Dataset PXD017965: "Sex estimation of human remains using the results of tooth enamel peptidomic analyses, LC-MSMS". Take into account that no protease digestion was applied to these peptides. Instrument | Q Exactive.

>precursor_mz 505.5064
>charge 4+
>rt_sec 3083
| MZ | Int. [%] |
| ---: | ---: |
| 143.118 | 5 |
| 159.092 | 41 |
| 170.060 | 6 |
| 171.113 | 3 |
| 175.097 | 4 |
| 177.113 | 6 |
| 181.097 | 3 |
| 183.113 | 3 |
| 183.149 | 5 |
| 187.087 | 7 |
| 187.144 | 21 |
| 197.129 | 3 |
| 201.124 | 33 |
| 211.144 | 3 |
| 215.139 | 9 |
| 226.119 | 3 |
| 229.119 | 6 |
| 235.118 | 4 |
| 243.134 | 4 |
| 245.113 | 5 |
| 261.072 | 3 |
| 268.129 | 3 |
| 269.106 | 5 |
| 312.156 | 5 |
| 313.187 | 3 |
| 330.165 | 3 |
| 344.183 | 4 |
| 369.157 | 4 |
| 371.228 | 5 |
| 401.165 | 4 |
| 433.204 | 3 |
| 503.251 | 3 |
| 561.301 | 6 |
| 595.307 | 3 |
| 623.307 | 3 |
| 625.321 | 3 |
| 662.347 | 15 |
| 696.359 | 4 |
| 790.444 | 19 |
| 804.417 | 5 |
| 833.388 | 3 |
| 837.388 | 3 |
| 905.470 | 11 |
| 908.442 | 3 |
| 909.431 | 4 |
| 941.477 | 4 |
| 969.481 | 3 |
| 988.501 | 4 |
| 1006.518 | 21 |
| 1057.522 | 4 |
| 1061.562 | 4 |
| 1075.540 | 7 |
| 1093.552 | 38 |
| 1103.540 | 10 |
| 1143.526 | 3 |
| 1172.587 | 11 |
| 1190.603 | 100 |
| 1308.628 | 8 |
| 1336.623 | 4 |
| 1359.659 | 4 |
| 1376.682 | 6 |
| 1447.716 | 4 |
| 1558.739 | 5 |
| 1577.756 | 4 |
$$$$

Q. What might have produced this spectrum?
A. DLTLEAWPSTDKTKREE (0.99)

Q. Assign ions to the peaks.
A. 159.092 [Imm-W], 187.144 [LT-CO internal], 197.129 [LT-H2O internal], 201.124 [a(2)], 215.139 [LT internal], 229.119 [b(2)], 243.134 [LE internal], 312.156 [b(3)-H2O], 330.165 [b(3)], 344.183 [TLE internal], 401.165 [PSTD internal], 433.204 [y(3)], 561.301 [y(4)], 625.321 [b(6)-H2O], 662.347 [y(5)], 790.444 [y(6)], 905.470 [y(7)], 988.501 [y(8)-H2O], 1006.518 [y(8)], 1075.540 [y(9)-H2O], 1093.552 [y(9)], 1172.587 [y(10)-H2O], 1190.603 [y(10)], 1359.659 [y(11)-NH3], 1376.682 [y(11)], 1447.716 [y(12)], 1558.739 [y(13)-H2O]

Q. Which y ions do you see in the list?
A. y3, y4, y5, y6, y7, y8, y9, y10, y11 and y12.